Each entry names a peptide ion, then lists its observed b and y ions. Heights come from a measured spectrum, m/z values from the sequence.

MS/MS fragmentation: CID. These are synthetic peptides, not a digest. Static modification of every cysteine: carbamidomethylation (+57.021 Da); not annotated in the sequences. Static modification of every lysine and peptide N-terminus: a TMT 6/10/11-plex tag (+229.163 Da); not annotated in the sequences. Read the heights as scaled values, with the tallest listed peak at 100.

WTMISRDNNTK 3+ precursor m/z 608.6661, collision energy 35
376.276 23 <y1>
416.250 18 <b1>
477.323 23 <y2>
488.772 7 <y6(2+)>
502.781 11 <b6(2+)>
517.297 14 <b2>
532.288 11 <y7(2+)>
560.295 50 <b7(2+)>
588.830 16 <y8(2+)>
591.366 23 <y3>
617.316 7 <b8(2+)>
648.338 32 <b3>
654.351 23 <y9(2+)>
674.337 14 <b9(2+)>
705.409 100 <y4>
724.861 11 <b10(2+)>
761.422 32 <b4>
820.436 16 <y5>
848.454 14 <b5>
1119.582 5 <b7>

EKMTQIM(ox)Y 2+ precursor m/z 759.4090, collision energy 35
329.117 4 <y2>
359.213 7 <b1>
442.201 2 <y3>
474.783 3 <b4(2+)>
538.812 16 <b5(2+)>
580.306 1 <y7(2+)>
595.354 39 <b6(2+)>
668.872 100 <b7(2+)>
671.307 2 <y5>
716.471 4 <b2>
847.511 3 <b3>
948.559 3 <b4>
1076.617 7 <b5>
1159.605 4 <y7>
1189.702 9 <b6>

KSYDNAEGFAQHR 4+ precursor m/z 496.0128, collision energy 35
175.119 4 <y1>
239.126 1 <y6(3+)>
256.140 6 <y4(2+)>
294.218 3 <b1(2+)>
312.178 10 <y2>
329.675 10 <y5(2+)>
337.734 6 <b2(2+)>
358.185 19 <y6(2+)>
382.176 2 <y10(3+)>
419.265 10 <b3(2+)>
422.707 8 <y7(2+)>
436.530 5 <y11(3+)>
440.236 24 <y3>
458.225 7 <y8(2+)>
465.541 5 <y12(3+)>
476.779 38 <b4(2+)>
511.274 39 <y4>
515.247 7 <y9(2+)>
533.800 78 <b5(2+)>
569.319 66 <b6(2+)>
572.760 5 <y10(2+)>
587.428 3 <b1>
602.977 6 <b12(3+)>
633.840 61 <b7(2+)>
654.292 6 <y11(2+)>
658.342 11 <y5>
662.351 100 <b8(2+)>
697.808 1 <y12(2+)>
715.363 37 <y6>
735.885 26 <b9(2+)>
771.404 6 <b10(2+)>
835.433 6 <b11(2+)>
844.406 6 <y7>

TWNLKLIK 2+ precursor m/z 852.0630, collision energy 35
331.218 25 <b1>
376.276 90 <y1>
480.355 11 <y4(2+)>
489.360 54 <y2>
517.297 20 <b2>
536.897 20 <y5(2+)>
551.345 38 <b5(2+)>
593.918 30 <y6(2+)>
602.444 59 <y3>
607.887 75 <b6(2+)>
631.340 52 <b3>
664.429 86 <b7(2+)>
686.958 52 <y7(2+)>
744.424 34 <b4>
959.702 67 <y4>
1072.786 33 <y5>
1101.682 73 <b5>
1186.829 54 <y6>
1214.766 81 <b6>
1327.850 100 <b7>
1372.908 45 <y7>

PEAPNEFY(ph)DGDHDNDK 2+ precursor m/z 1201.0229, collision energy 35
376.276 30 <y1>
456.266 26 <b2>
491.303 18 <y2>
527.303 23 <b3>
572.757 14 <y8(2+)>
605.346 38 <y3>
624.355 9 <b4>
694.272 6 <y9(2+)>
720.373 17 <y4>
738.398 12 <b5>
767.806 5 <y10(2+)>
832.327 31 <y11(2+)>
841.340 3 <b12(2+)>
857.431 92 <y5>
867.441 11 <b6>
889.349 21 <y12(2+)>
898.854 13 <b13(2+)>
972.458 19 <y6>
973.394 13 <y14(2+)>
1013.389 22 <b15(2+)>
1014.509 30 <b7>
1029.480 86 <y7>
1037.915 10 <y15(2+)>
1144.507 100 <y8>
1257.539 4 <b8>
1372.566 82 <b9>
1387.536 7 <y9>
1429.587 2 <b10>
1534.605 3 <y10>
1544.614 60 <b11>
1663.647 3 <y11>
1681.673 9 <b12>
1777.690 5 <y12>
1796.700 15 <b13>
1874.743 9 <y13>
1910.743 6 <b14>
1945.780 12 <y14>

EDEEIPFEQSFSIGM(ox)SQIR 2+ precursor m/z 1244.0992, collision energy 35
359.213 2 <b1>
416.262 2 <y3>
474.240 32 <b2>
503.294 3 <y4>
603.282 20 <b3>
707.350 6 <y6>
732.325 89 <b4>
820.435 3 <y7>
821.898 1 <y14(2+)>
845.409 100 <b5>
878.440 8 <y15(2+)>
907.467 5 <y8>
942.462 4 <b6>
1054.535 4 <y9>
1064.996 1 <y18(2+)>
1089.530 8 <b7>
1141.567 9 <y10>
1218.573 16 <b8>
1269.626 9 <y11>
1346.631 8 <b9>
1398.668 5 <y12>
1433.663 4 <b10>
1545.737 3 <y13>
1580.732 15 <b11>
1642.789 66 <y14>
1667.764 4 <b12>
1755.873 9 <y15>
1780.848 6 <b13>
1837.869 1 <b14>
1884.916 4 <y16>

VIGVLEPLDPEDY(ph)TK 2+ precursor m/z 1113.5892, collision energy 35
329.239 2 <b1>
376.276 3 <y1>
442.323 5 <b2>
477.323 1 <y2>
499.344 9 <b3>
598.413 16 <b4>
693.823 1 <y9(2+)>
711.497 16 <b5>
720.353 10 <y3>
835.380 4 <y4>
840.539 50 <b6>
937.592 2 <b7>
949.474 1 <y14(2+)>
964.423 4 <y5>
1050.676 11 <b8>
1061.475 100 <y6>
1165.703 77 <b9>
1176.502 7 <y7>
1289.586 5 <y8>
1386.639 35 <y9>
1391.798 2 <b11>
1506.825 5 <b12>
1515.682 1 <y10>
1628.766 5 <y11>
1784.856 4 <y13>
1897.940 2 <y14>